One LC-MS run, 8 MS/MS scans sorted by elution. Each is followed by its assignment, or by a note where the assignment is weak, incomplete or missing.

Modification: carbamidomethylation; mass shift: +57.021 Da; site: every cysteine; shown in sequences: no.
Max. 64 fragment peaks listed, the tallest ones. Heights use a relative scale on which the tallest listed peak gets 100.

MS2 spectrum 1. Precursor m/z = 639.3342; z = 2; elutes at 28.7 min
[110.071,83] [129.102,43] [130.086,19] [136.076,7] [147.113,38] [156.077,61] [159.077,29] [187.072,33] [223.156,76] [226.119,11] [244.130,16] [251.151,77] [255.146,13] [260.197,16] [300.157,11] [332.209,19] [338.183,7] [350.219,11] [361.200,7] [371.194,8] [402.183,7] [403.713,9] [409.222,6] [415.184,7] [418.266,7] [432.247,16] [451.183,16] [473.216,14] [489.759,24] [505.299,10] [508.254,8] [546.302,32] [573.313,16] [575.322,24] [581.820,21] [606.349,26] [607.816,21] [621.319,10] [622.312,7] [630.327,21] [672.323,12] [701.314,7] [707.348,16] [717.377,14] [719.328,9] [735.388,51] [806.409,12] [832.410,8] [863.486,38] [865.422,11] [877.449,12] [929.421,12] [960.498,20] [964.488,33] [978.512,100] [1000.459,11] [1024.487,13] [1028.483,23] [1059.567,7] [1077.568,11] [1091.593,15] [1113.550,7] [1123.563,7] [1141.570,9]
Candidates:
- DAIDKETSGTLK - very strong
Molecular formula: C53H92N14O22 | Precursor error: +2.2 ppm | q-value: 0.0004 | Protein's organism: Danio rerio | Neutral mass: 1276.654 Da | Order not fixed by the main ion series: G9-T10
Identified fragments:
y_1-H2O	129.102
y_1-NH3	130.086
y_1	147.113
a_2	159.077
b_2	187.072
int DK	244.130
y_2	260.197
b_3	300.157
b_4	415.184
y_4	418.266
y_8++	432.247
y_9++	489.759
y_5	505.299
y_10++	546.302
y_11++	581.820
y_6	606.349
precursor-H2O++	630.327
b_6	672.323
y_7-H2O	717.377
y_7	735.388
y_8	863.486
y_9-H2O	960.498
y_9	978.512
b_10-H2O	1000.459
y_10	1091.593
b_11-H2O	1113.550

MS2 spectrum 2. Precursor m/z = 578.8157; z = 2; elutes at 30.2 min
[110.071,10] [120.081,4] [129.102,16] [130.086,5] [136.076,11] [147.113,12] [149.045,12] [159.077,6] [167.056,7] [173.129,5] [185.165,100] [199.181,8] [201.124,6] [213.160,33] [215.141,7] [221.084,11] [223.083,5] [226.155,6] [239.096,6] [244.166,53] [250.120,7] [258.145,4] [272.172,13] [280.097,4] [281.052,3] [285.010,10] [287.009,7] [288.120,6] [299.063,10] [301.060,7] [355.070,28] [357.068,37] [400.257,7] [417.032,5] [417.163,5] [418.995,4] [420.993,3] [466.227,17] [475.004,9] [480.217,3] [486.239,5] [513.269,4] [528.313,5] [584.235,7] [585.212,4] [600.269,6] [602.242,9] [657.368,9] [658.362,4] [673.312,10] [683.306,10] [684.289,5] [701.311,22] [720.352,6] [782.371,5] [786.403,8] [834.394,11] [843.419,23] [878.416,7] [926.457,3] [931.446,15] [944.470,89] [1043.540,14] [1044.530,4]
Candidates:
- IVTGEEQGVPK - very strong
Molecular formula: C50H85N13O18 | Precursor error: +2.8 ppm | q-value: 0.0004 | Protein's organism: Danio rerio | Neutral mass: 1155.617 Da | Order not fixed by the main ion series: G8-V9
Identified fragments:
y_1-H2O	129.102
y_1-NH3	130.086
y_1	147.113
int TG	159.077
int VT-CO	173.129
a_2	185.165
int VT	201.124
b_2	213.160
y_2-H2O	226.155
y_2	244.166
int VTG	258.145
int TGE	288.120
y_4	400.257
int TGEE	417.163
y_10-H2O++	513.269
y_5	528.313
y_7	786.403
y_8	843.419
y_9-H2O	926.457
y_9	944.470
y_10	1043.540

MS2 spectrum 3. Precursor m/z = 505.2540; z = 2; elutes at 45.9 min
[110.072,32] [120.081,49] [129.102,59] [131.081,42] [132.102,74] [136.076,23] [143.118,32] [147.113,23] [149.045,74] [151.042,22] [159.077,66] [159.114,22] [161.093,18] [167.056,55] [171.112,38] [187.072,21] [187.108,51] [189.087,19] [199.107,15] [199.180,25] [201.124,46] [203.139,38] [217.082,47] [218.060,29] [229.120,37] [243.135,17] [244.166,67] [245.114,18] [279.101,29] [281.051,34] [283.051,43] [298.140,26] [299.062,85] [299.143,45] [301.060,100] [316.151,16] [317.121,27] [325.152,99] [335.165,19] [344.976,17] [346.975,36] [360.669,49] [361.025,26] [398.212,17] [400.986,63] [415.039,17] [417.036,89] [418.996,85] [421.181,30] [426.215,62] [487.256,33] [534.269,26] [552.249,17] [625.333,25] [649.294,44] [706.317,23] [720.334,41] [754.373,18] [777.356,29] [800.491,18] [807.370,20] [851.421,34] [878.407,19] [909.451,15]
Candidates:
- TGPEGHIDAL - very strong
Molecular formula: C43H68N12O16 | Precursor error: +5.8 ppm | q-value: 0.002 | Protein's organism: Danio rerio | Neutral mass: 1008.493 Da | Order not fixed by the main ion series: T1-G2, G5-D8
Identified fragments:
Imm-H	110.072
a_2	131.081
y_1	132.102
b_2	159.077
y_2	203.139
y_8++	426.215
y_6	625.333
y_7	754.373
b_8	807.370
y_8	851.421
b_9	878.407

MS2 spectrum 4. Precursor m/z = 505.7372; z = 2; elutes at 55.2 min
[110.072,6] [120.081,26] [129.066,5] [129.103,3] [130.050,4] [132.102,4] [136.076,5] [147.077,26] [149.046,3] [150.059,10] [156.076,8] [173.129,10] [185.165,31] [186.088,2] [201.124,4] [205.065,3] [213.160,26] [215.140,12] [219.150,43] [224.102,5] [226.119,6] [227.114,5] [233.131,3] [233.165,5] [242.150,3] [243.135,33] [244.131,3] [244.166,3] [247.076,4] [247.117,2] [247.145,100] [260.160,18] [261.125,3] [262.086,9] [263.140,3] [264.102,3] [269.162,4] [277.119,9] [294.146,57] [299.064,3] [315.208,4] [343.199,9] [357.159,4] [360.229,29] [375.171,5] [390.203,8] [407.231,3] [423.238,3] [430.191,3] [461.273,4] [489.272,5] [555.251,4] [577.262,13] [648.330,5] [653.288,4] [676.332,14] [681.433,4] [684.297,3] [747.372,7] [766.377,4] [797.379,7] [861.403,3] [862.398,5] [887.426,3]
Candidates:
- KGEDFVANM - moderate
Neutral mass: 1009.460 Da
Identified fragments:
Imm-F	120.081
y_1	150.059
y_2-NH3	247.076
y_2	264.102
b_4	430.191
b_5	577.262
b_6	676.332
b_7	747.372

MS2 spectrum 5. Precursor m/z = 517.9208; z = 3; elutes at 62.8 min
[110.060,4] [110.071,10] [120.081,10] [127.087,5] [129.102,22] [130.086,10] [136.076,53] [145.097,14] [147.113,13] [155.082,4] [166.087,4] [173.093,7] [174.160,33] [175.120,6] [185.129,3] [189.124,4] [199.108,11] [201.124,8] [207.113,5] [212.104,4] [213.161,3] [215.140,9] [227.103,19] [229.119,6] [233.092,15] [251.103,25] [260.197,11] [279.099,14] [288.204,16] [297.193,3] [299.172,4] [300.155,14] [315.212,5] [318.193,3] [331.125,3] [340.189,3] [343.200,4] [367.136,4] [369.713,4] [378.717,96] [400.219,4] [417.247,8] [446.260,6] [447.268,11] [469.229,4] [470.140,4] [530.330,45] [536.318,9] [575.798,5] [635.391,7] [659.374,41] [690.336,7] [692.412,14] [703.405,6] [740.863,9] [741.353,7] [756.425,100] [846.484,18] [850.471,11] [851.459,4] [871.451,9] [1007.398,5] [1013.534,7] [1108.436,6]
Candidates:
- ATNDHYFTNDILK - very strong
Molecular formula: C69H102N18O23 | Precursor error: +2.6 ppm | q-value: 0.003 | Neutral mass: 1550.741 Da | Order not fixed by the main ion series: N3-D4, T8-I11
Identified fragments:
Imm-H	110.071
Imm-F	120.081
y_1-H2O	129.102
y_1-NH3	130.086
Imm-Y	136.076
a_2	145.097
y_1	147.113
b_2-H2O	155.082
b_2	173.093
y_2	260.197
int TND	331.125
y_6-H2O++	343.200
int NDH	367.136
y_9++	575.798
y_11++	690.336
y_6	703.405
y_12++	740.863
y_7	850.471
y_8	1013.534

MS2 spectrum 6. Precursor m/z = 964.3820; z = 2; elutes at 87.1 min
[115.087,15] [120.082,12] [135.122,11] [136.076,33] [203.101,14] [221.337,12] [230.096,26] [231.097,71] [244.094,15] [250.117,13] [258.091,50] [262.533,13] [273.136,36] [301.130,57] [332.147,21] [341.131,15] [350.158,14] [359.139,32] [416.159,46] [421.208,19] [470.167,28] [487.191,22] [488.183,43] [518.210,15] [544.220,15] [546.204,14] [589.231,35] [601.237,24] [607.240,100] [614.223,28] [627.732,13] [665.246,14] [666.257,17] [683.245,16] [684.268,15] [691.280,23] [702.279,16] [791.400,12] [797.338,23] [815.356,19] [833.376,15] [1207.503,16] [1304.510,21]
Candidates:
- NWDAGFGGGGSSNNPCTET - strong
Molecular formula: C78H110N24O32S | Precursor error: +2.9 ppm | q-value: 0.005 | Protein's organism: Danio rerio | Neutral mass: 1926.749 Da | Order not fixed by the main ion series: N1-W2, G7-N14, P15-C16, T17-T19
Identified fragments:
Imm-F	120.082
int PC-CO	230.096
y_2-H2O	231.097
int DAG	244.094
int PC	258.091
a_2	273.136
b_2	301.130
y_3-H2O	332.147
int PCT-H2O	341.131
y_3	350.158
int PCT	359.139
b_3	416.159
b_4-NH3	470.167
b_4	487.191
int PCTE	488.183
b_5	544.220
y_5-H2O	589.231
y_5	607.240
b_6	691.280
b_14-NH3	1304.510

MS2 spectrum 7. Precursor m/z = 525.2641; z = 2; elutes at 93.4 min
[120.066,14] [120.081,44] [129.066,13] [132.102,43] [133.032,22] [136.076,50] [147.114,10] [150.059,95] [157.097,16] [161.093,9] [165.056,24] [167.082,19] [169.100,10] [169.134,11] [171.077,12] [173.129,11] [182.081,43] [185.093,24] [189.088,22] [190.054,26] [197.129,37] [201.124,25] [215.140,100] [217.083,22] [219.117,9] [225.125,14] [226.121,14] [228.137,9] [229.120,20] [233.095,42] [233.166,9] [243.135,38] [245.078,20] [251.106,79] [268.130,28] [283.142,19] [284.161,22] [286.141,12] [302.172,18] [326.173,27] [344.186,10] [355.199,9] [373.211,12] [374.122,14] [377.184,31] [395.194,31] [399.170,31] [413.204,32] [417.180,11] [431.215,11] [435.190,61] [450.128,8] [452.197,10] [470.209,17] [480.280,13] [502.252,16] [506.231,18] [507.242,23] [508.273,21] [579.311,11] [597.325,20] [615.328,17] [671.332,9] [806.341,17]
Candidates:
- EITSLAPSTM - very strong
Molecular formula: C44H76N10O17S | Precursor error: +2.5 ppm | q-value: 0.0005 | Neutral mass: 1048.514 Da | Order not fixed by the main ion series: E1-I2, P7-S8
Identified fragments:
y_1	150.059
a_2	215.140
b_2-H2O	225.125
y_2-H2O	233.095
b_2	243.135
y_2	251.106
int PST-H2O	268.130
int ITS-H2O	284.161
int PST	286.141
int ITS	302.172
b_3-H2O	326.173
b_3	344.186
int TSLA	373.211
b_4-H2O	413.204
y_4-H2O	417.180
b_4	431.215
y_4	435.190
y_5	506.231
b_6-H2O	597.325
b_6	615.328

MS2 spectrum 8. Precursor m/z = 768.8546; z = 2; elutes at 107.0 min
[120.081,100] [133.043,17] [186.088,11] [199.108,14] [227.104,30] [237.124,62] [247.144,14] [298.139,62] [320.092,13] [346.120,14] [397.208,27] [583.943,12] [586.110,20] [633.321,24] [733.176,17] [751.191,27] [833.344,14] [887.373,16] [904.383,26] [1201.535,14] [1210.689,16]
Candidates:
- ANCIDSTAAPEAVFA - strong
Molecular formula: C65H101N17O24S | Precursor error: +1.3 ppm | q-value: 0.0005 | Protein's organism: Danio rerio | Neutral mass: 1535.695 Da | Order not fixed by the main ion series: A1-N2, I4-A8, P10-A12, F14-A15
Identified fragments:
Imm-F	120.081
Imm-C(cam)	133.043
b_2	186.088
int PE-CO	199.108
int PE	227.104
y_2	237.124
int VF	247.144
int APE	298.139
b_3	346.120
int PEAV	397.208
y_6	633.321
b_8	833.344
b_9-NH3	887.373
b_9	904.383
b_12	1201.535

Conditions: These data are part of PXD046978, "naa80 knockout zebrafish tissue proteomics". The sample derives from Danio rerio. Zebrafish carrying CRISPR knockout alleles of naa80, the actin N-terminal acetyltransferase, were used to test whether Naa80 acetylates actins in vivo. Skeletal muscle, heart and gut from wild-type, heterozygous and homozygous (two allele) adult fish were analysed by shotgun proteomics to read actin N-terminal acetylation status. Tissue lysis in NP-40 buffer, reduction/alkylation, protein aggregation capture on magnetic beads, trypsin/LysC digestion, C18 desalting; nanoLC 50 cm C18, 195 min gradient, Orbitrap Exploris 480 DDA Top15 HCD. Conditions of this sample: material: gut; genotype: wild type. Cleavage enzyme: trypsin. For these measurements the instrument was Orbitrap Exploris 480 and fragmentation was done by HCD.